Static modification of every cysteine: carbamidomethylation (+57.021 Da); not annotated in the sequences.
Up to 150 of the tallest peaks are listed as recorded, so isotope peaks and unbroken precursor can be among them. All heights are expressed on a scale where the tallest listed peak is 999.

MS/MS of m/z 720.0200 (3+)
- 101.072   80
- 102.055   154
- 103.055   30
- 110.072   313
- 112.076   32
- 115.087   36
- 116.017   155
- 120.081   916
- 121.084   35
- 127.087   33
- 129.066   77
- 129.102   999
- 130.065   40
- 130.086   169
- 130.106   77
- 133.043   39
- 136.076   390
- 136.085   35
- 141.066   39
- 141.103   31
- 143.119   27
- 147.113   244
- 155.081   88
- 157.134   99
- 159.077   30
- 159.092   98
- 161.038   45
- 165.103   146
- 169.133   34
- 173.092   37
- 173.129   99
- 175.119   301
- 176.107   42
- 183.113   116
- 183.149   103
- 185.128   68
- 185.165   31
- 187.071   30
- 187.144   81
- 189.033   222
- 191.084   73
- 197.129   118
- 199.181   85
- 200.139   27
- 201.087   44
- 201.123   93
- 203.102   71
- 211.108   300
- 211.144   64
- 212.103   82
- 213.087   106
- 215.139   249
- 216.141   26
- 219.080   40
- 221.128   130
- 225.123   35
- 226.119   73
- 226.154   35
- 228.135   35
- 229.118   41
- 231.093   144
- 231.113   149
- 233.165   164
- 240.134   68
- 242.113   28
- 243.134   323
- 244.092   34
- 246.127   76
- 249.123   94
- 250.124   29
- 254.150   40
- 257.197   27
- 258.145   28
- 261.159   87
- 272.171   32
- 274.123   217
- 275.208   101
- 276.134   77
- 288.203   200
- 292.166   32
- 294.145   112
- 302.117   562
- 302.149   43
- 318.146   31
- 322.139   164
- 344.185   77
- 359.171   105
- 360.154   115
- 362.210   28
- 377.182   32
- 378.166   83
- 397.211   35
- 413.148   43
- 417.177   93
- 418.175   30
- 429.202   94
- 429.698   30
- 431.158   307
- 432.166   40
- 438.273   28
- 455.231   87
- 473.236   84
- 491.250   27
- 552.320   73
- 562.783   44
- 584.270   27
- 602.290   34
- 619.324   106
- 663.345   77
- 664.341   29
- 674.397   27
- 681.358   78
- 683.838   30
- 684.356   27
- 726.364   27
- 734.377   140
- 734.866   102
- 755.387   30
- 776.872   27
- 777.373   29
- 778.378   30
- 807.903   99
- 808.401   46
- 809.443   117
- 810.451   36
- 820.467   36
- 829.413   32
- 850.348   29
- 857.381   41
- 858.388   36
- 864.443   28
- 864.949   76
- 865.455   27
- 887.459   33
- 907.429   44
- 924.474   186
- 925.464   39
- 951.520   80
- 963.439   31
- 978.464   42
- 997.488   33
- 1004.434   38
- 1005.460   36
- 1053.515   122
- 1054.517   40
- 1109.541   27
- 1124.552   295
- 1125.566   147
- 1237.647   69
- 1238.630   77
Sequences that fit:
1. (ac)-CLELFSELAEDKENYKK	secure
Molecular formula: C95H148N22O33S; Precursor error: +3.8 ppm; Bonds covered: 11 of 16; Species: Homo sapiens; Residues the ladder does not order: C1-S6
Marked peaks:
102.055 imm(E)
120.081 imm(F)
121.084 imm(F) 13C
129.102 y1-H2O
130.086 y1-NH3
130.106 y1-H2O 13C
133.043 imm(C(cam))
136.076 imm(Y)
147.113 y1
257.197 y2-H2O
275.208 y2
417.177 a3
438.273 y3
552.320 y4
562.783 y9 2+
619.324 y10 2+
663.345 y5-H2O
681.358 y5
683.838 y11 2+
809.443 y6
810.451 y6 13C
924.474 y7
1053.515 y8
1054.517 y8 13C
1124.552 y9
1237.647 y10

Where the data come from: The sample material stems from Homo sapiens. Protease for the digest: trypsin. Fragmentation method: HCD.